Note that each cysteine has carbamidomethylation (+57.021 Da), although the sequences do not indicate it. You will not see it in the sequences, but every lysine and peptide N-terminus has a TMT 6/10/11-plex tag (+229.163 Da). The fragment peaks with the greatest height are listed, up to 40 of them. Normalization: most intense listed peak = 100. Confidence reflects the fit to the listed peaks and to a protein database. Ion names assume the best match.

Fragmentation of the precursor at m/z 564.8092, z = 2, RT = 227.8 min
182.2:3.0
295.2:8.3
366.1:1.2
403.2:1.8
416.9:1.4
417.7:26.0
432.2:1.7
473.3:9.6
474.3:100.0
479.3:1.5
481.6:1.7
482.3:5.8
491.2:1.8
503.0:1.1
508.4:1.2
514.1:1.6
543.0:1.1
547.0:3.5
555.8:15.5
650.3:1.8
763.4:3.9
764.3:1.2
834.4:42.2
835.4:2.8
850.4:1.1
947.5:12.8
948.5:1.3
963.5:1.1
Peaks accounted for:
y1	182.2
y2	295.2
b4	650.3
b5	763.4
b6	834.4
b7	947.5
p-H2O++	555.8
b5 isotope	764.3
b6 isotope	835.4
b7 isotope	948.5
Hits:
1) TDGFLALY	high, 99%
PTMs: only the fixed ones | Elemental formula: C51[13C]4H82N9[15N]O15 | Theoretical neutral mass: 1127.6066 Da | Precursor error: -2.4 ppm | Intensity explained: 36% | Backbone bonds with an ion: 4 of 7 | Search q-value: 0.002 | Protein: Mitochondrial dicarboxylate carrier (Slc25a10, O89035) | Location: 53-60 | Organism: Rattus norvegicus | Neutral mass: 1127.604 Da

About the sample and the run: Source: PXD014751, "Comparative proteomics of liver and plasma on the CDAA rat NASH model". organism=Rattus norvegicus. Recorded for this sample: strain: Han Wistar (RjHan:WI); time: 12 weeks on diet; diet: CDAA and CSAA animals mixed in one TMT plex. Protein cleavage by trypsin. The instrument was Orbitrap Fusion Lumos, and the fragmentation method was CID. The fragment scans are low resolution (about ±0.5 m/z).